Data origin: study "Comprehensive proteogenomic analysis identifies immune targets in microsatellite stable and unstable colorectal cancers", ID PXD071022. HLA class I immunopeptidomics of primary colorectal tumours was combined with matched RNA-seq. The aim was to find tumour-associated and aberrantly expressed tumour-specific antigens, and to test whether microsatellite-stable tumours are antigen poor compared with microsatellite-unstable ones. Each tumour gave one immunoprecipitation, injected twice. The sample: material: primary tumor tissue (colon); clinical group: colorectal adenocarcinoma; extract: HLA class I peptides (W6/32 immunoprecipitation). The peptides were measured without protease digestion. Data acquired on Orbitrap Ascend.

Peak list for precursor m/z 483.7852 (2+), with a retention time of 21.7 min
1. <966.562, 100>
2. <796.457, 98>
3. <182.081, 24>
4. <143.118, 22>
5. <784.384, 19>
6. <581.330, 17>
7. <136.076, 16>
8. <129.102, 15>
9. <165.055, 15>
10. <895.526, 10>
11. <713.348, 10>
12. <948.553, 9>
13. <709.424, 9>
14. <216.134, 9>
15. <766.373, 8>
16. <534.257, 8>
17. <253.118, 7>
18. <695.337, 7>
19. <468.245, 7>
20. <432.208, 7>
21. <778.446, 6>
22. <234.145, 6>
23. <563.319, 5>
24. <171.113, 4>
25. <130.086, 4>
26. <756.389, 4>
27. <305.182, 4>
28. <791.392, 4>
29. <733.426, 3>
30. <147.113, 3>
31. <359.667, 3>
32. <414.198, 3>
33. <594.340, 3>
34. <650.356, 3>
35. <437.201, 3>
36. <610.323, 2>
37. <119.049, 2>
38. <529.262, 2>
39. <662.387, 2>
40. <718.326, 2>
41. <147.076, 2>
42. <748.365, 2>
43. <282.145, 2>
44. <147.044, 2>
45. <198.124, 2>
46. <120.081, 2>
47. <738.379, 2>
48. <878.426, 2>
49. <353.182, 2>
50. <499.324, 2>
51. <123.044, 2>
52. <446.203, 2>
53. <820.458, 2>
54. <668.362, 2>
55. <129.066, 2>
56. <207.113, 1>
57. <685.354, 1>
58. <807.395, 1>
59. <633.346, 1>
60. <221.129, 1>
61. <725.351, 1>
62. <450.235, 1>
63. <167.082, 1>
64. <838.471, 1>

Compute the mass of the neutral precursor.
965.556 Da, where the mass equals 2 times (m/z − 1.00728).

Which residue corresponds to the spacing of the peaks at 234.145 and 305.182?
It works out to 71.037, which fits alanine (A) (residue mass 71.037).

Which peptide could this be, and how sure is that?
1) AVSKLYASK (99%)

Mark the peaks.
147.113 is y(1) | 234.145 is y(2) | 305.182 is y(3) | 468.245 is y(4) | 581.330 is y(5) | 709.424 is y(6) | 796.457 is y(7) | 895.526 is y(8) | 171.113 is b(2) | 499.324 is b(5) | 662.387 is b(6) | 733.426 is b(7) | 820.458 is b(8) | 129.102 is y(1)-H2O | 130.086 is y(1)-NH3 | 216.134 is y(2)-H2O | 450.235 is y(4)-H2O | 563.319 is y(5)-H2O | 778.446 is y(7)-H2O | 143.118 is a(2) | 966.562 is p | 136.076 is imm. Y
Probably mixed in: SSKEPPSAY, charge 2, m/z 483.23; its peaks: 182.081 is y(1) | 253.118 is y(2) | 432.208 is b(4) | 437.201 is y(4) | 529.262 is b(5) | 534.257 is y(5) | 713.348 is b(7) | 784.384 is b(8) | 791.392 is y(7) | 878.426 is y(8)